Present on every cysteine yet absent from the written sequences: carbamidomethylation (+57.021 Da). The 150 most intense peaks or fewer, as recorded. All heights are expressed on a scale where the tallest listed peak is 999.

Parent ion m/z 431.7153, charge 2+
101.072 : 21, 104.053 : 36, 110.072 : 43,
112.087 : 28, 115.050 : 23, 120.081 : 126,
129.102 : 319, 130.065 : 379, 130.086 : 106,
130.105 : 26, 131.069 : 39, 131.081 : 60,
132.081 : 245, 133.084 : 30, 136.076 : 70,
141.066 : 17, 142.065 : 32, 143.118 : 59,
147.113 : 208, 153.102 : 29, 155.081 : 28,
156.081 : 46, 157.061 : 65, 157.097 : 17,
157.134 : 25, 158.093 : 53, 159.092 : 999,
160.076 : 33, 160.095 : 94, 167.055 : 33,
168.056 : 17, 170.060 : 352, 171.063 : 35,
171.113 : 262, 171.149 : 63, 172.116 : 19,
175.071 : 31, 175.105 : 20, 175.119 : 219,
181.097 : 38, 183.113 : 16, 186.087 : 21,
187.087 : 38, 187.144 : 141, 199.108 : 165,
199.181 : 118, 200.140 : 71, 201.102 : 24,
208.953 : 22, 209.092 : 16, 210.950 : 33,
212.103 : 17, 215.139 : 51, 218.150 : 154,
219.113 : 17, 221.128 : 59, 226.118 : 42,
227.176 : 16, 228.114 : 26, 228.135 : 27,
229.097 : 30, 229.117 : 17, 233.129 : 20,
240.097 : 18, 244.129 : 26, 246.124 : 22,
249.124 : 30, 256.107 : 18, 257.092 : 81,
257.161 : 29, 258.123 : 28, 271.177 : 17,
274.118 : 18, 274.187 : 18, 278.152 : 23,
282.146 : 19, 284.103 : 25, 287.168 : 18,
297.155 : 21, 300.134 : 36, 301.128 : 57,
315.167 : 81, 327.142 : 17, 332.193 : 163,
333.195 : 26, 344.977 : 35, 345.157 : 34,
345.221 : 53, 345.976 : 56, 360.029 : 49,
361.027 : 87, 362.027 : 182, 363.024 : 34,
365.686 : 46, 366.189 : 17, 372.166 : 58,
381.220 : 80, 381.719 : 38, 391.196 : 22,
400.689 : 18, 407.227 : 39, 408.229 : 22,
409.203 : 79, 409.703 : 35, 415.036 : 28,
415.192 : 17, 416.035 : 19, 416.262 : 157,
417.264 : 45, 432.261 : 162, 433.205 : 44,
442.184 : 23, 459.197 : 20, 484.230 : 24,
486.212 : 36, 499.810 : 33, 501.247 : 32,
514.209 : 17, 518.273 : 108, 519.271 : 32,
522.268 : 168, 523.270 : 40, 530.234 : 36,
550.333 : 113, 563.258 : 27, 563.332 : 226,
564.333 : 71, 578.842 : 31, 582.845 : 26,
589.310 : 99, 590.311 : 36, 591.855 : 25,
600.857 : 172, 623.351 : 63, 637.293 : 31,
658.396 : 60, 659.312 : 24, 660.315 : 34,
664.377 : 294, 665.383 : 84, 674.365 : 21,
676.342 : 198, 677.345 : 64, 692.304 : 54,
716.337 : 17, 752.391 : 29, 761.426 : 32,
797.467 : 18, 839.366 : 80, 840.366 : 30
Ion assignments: 147.113 y1; 218.150 y2; 332.193 y3; 518.273 y4; 589.310 y5; 676.342 y6; 274.118 b2; 345.157 b3; 129.102 y1-H2O; 130.086 y1-NH3; 200.140 y2-H2O; 315.167 y3-NH3; 501.247 y4-NH3; 659.312 y6-NH3; 256.107 b2-H2O; 327.142 b3-H2O; 246.124 a2; 372.166 internal-AWN; 459.197 internal-SAWN; 159.092 immonium W; 130.105 y1-H2O M+1; 160.095 immonium W M+1; 333.195 y3 M+1; 590.311 y5 M+1; 677.345 y6 M+1
First choice: WSAWNAK
Confidence in the match: 99%
Other candidates: n/a
Modified residues: none
Molecular formula: C41H55N11O10
Monoisotopic mass: 861.4133 Da
Share of listed intensity explained: 29%
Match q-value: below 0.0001
From protein: Uncharacterized protein (CHLRE_02g118850v5, A8JGS4)
Organism: Chlamydomonas reinhardtii
Observed mass: 861.416 Da
Order taken from the database: none

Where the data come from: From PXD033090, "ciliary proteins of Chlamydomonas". This one is from Chlamydomonas reinhardtii. Conditions of this sample: strain: 21gr (CC-1690, mt+); genotype: wild type; material: cilia. enzyme=trypsin. The spectra come from Q Exactive HF, and fragmentation was by HCD.